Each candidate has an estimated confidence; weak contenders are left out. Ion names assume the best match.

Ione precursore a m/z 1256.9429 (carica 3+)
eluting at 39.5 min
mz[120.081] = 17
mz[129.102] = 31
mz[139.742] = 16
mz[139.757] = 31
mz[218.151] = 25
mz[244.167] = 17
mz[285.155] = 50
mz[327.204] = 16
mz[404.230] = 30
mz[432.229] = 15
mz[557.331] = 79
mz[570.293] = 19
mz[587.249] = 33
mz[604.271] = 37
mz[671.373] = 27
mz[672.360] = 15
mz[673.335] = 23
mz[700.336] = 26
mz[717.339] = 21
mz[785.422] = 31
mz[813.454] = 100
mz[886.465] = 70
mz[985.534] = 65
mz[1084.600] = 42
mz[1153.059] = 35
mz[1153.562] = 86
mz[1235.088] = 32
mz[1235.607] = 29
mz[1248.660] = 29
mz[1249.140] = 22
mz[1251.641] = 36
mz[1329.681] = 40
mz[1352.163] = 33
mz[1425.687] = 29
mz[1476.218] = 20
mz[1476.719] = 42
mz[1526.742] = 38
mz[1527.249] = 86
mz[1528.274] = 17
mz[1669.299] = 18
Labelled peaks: y2+ +AK = 218.151, y5+ +PEI = 557.331, y6+ +N = 671.373, y7+ +N = 785.422, y8+ +T = 886.465, y9+ +V = 985.534, y10+ +V = 1084.600, y13+ +GGM = 1329.681, y23++ = 1235.088, y26++ +FSF = 1425.687, y27++ +T = 1476.218, y28++ +T = 1526.742, y31++ +GDI = 1669.299, b3+ +IGN = 285.155, b4+ +F = 432.229, b6+ +GD = 604.271, b11+ = 1153.562, y1-H2O+ = 129.102, b6-NH3+ = 587.249, b7-NH3+ = 700.336, a4+ = 404.230, internal PTK = 327.204, imm F = 120.081, y27++ isotope = 1476.719, y28++ isotope = 1527.249
Putative IDs:
- IGNFGDITTFSFYPTKN(+0.98)MTSSEGGMVVTNNPEIAK - 0.60
- something else - 0.40

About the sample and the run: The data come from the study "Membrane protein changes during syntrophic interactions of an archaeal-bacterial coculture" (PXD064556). Species listed for the study: Nitratidesulfovibrio vulgaris str. Hildenborough and Methanococcus maripaludis S2. Experimental condition: treatment: monoculture; material: whole cells; medium: CCMA medium, anaerobic, 37 °C; time: stationary phase. The proteins were cleaved with trypsin. Fragmentation by HCD; spectra measured on Orbitrap Exploris 480.